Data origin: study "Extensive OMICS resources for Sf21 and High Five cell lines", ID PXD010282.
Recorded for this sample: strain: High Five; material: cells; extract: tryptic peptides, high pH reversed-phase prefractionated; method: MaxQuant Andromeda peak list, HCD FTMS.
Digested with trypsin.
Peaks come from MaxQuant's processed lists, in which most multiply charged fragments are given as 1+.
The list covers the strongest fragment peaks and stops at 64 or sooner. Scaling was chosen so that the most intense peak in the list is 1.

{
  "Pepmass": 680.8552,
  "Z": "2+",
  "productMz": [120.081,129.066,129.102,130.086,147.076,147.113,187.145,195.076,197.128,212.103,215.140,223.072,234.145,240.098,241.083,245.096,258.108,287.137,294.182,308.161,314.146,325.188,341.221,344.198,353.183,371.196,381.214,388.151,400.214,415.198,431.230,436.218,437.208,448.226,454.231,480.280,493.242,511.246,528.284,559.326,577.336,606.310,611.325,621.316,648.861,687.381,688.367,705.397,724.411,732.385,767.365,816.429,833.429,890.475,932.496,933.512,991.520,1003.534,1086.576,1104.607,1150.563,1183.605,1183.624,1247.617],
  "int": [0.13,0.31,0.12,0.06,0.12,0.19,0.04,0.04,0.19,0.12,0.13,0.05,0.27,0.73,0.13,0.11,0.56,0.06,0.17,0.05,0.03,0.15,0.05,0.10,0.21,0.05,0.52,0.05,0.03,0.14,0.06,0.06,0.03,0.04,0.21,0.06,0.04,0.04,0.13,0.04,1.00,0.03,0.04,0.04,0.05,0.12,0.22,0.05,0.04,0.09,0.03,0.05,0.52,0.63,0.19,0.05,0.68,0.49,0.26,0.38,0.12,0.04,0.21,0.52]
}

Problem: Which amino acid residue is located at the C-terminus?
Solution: R = arginine.

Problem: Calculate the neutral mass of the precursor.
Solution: The m/z less the proton mass (1.00728), all multiplied by 2, is 1359.696 Da.

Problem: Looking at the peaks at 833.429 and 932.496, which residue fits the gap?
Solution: Taking the difference yields 99.067, in agreement with valine (V), residue mass 99.068.

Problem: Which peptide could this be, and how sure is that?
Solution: IPM[Oxidation]AVTNAVSWR (high)

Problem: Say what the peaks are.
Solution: 294.182 = b3-CH4SO; 448.226 = y3; 528.284 = b5; 611.325 = b6-H2O; 648.861 = parent-CH4SO++; 732.385 = y6; 833.429 = y7; 932.496 = y8; 1003.534 = y9; 1086.576 = y10-CH4SO; 1150.563 = y10; 1183.624 = y11-CH4SO; 1247.617 = y11

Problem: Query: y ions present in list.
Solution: y3, y6, y7, y8, y9, y10 and y11.

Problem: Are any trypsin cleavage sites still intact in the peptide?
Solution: Missed cleavages: none.